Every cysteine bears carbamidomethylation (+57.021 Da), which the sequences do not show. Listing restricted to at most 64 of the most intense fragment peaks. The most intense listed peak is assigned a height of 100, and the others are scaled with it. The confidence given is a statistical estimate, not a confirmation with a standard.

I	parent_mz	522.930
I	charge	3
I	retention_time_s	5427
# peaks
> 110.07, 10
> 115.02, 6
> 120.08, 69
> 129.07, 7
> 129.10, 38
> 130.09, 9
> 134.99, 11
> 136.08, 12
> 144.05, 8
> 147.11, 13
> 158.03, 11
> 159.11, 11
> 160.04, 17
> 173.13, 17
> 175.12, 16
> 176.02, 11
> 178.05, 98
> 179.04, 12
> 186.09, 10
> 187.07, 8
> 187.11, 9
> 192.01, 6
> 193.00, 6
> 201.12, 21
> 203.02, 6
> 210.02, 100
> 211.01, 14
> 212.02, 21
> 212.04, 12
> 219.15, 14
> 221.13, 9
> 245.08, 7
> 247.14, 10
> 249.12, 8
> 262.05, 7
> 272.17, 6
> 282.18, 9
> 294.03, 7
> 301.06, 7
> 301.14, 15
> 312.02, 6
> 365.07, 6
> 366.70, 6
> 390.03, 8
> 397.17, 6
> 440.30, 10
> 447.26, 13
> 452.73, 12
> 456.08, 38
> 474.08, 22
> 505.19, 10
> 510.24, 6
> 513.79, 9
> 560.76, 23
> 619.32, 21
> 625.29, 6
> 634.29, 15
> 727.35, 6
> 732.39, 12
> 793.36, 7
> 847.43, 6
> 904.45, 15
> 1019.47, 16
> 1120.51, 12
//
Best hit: LSVFTDGDLGDSGKR
Conf.: high, 99%
Next best: -
Mods: none; Matched intensity: 31%; Bond coverage: 11 of 14; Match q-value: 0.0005; Precursor neutral mass: 1565.768 Da
What each peak is: 120.08 immonium F | 173.13 a2+ | 175.12 y1+ | 201.12 b2+ | 282.18 b3-H2O+ | 366.70 y7++ | 447.26 b4+ | 452.73 y9++ | 510.24 y10++ | 560.76 y11++ | 619.32 y6+ | 625.29 y12-H2O++ | 634.29 y12++ | 727.35 y14++ | 732.39 y7+ | 847.43 y8+ | 904.45 y9+ | 1019.47 y10+ | 1120.51 b11+

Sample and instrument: Species in the dataset: Homo sapiens and Mus musculus. For digestion, trypsin was used. Instrument of acquisition: Q Exactive.